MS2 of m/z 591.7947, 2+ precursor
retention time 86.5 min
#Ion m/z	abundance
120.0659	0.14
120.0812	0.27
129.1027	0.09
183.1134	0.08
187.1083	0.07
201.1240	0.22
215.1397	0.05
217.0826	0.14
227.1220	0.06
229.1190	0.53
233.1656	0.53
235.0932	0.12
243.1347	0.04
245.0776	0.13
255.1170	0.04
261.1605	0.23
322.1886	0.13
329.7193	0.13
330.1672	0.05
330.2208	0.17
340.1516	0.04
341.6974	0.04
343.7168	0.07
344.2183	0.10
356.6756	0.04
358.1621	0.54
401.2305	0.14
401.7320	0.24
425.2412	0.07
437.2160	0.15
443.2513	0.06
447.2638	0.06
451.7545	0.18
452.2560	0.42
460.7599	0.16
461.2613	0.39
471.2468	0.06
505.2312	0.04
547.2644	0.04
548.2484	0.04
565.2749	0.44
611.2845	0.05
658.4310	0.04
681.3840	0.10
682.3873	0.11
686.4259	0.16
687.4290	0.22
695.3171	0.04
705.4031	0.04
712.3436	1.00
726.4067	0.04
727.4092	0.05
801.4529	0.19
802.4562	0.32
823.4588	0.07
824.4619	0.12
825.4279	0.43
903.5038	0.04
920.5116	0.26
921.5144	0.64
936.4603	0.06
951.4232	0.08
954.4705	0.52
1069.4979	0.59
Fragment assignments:
322.1886 → y2
437.2160 → y3
565.2749 → y4
712.3436 → y5
356.6756 → y5^2
825.4279 → y6
954.4705 → y7
1069.4979 → y8
229.1190 → b2
358.1621 → b3
471.2468 → b4
547.2644 → y4-18
548.2484 → y4-17
695.3171 → y5-17
936.4603 → y7-18
340.1516 → b3-18
201.1240 → a2
330.1672 → a3
443.2513 → a4
215.1397 → internal EL-28
217.0826 → internal DE-28
233.1656 → internal LF-28
243.1347 → internal EL
245.0776 → internal DE
261.1605 → internal LF
505.2312 → internal DELF
120.0812 → immonium F
Interpretation: IDELFQDRF [0.99]
Mods: none
Molecular formula: C54H79N13O17
Calculated monoisotopic mass: 1181.5717 Da
Precursor error: +2.7 ppm
Bonds covered: 7 of 8
Source protein: Clusterin (CLU, P10909)
Measured neutral mass: 1181.575 Da
Specificity: one end was not made by the enzyme
Stretches of unproven order: R8-F9

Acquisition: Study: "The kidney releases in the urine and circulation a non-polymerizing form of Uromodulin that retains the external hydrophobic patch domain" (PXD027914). The sample was sourced from Homo sapiens. Peptides were generated by digestion with chymotrypsin. MS2 fragmentation method: HCD.